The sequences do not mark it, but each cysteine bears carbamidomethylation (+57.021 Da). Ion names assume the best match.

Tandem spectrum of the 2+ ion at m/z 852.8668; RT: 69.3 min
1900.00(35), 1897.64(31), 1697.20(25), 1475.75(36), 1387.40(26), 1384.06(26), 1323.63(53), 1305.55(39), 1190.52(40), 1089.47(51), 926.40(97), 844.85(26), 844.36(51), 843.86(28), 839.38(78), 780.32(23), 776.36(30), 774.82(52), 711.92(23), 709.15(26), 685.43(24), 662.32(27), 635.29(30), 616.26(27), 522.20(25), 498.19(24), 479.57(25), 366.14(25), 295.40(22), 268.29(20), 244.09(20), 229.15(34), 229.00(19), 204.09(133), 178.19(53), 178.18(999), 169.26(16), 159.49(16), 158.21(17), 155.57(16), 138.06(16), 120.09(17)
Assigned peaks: no assignments
Rank 1: not identified

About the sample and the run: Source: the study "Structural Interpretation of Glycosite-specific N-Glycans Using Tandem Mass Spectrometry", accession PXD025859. Sample details: organism: Mus musculus; material: brain; treatment: fucosidase. Protein cleavage by trypsin. Fragmentation: HCD; instrument: Orbitrap Fusion Lumos.